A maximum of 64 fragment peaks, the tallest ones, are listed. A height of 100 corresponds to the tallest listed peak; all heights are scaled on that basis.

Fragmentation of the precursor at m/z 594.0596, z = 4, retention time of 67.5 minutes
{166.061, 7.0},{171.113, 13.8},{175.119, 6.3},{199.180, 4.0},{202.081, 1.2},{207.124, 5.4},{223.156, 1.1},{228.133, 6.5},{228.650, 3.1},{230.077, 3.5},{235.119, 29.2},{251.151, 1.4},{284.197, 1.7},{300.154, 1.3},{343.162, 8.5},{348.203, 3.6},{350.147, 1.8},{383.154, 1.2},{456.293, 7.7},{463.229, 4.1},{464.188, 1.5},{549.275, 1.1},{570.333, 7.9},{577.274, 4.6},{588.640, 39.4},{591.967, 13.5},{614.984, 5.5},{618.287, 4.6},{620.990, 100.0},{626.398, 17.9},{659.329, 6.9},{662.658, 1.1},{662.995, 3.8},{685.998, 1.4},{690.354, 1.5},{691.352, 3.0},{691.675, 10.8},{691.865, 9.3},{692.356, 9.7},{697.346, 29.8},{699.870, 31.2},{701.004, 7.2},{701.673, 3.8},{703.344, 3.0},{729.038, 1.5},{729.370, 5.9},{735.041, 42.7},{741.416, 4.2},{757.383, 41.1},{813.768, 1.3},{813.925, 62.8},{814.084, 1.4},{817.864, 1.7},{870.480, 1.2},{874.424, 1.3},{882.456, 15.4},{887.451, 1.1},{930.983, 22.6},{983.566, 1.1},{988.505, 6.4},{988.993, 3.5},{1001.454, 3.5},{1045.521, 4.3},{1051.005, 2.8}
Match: GLINDPHLDGSDRIEDGLPLAR
Confidence: high, 99%
Modified residues: none
Formula: C101H165N31O35
Calculated mass: 2372.2084 Da
Backbone bonds with an ion: 12 of 21
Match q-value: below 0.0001
Precursor neutral mass: 2372.209 Da
Stretches of unproven order: G1-L2, G10-D12, R13-D16, G17-L18, P19-A21
Peak assignments: {"175.119": "y1", "456.293": "y4", "228.650": "y4^2", "626.398": "y6", "570.333": "y10^2", "699.870": "y13^2", "757.383": "y14^2", "813.925": "y15^2", "882.456": "y16^2", "588.640": "y16^3", "930.983": "y17^2", "620.990": "y17^3", "659.329": "y18^3", "1045.521": "y19^2", "697.346": "y19^3", "735.041": "y20^3", "171.113": "b2", "284.197": "b3", "874.424": "b16^2", "691.352": "y13-NH3^2", "729.370": "b7-H2O", "202.081": "int ND-CO", "207.124": "int PH-CO", "223.156": "int HL-CO", "228.133": "int IN", "230.077": "int ND", "235.119": "int PH", "251.151": "int HL", "343.162": "int IND", "348.203": "int PHL", "350.147": "int DPH", "463.229": "int DPHL", "464.188": "int NDPH"}

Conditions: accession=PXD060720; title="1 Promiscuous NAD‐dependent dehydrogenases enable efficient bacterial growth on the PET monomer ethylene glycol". Organism of origin: Paracoccus denitrificans SD1. Conditions of this sample: material: cells. Proteolytic enzyme: trypsin. The fragmentation method was HCD, and the measurements were made on Orbitrap Exploris 480.